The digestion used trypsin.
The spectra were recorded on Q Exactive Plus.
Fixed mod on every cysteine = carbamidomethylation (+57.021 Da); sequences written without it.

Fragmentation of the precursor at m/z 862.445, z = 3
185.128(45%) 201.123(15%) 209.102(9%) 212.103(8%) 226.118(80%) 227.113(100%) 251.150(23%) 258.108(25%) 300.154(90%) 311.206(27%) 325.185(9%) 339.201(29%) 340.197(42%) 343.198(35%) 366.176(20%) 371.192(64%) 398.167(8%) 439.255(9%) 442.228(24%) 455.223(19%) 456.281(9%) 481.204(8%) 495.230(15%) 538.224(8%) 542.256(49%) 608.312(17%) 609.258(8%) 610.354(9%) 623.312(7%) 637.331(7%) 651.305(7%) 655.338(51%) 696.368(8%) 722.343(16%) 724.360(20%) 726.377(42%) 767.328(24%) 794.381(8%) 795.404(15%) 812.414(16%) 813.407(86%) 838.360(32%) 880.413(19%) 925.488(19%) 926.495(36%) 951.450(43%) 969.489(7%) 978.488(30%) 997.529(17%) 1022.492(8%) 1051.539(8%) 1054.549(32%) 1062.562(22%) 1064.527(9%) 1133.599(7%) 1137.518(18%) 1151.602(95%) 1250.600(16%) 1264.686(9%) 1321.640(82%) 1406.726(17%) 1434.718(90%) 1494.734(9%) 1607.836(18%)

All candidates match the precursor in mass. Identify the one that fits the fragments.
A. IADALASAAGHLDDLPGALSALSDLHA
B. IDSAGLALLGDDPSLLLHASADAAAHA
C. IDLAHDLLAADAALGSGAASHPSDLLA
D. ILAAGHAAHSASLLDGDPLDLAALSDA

The answer is A. A count of matched b and y ions gives 20 for A, 1 for B, 1 for C and 0 for D.

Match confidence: 99%
Peak identities: 227.113 is y2, 340.197 is y3, 455.223 is y4, 542.256 is y5, 655.338 is y6, 726.377 is y7, 813.407 is y8, 926.495 is y9, 997.529 is y10, 1054.549 is y11, 1151.602 is y12, 1264.686 is y13, 1494.734 is y15, 1607.836 is y16, 185.128 is b2, 300.154 is b3, 371.192 is b4, 978.488 is b11, 1321.640 is b14, 1434.718 is b15, 209.102 is y2-18, 637.331 is y6-18, 795.404 is y8-18, 1133.599 is y12-18, 343.198 is a4, 1406.726 is a15, 201.123 is LS internal, 226.118 is PGA internal, 251.150 is HL internal, 258.108 is ADA internal, 339.201 is LPGA internal, 366.176 is HLD internal, 481.204 is HLDD internal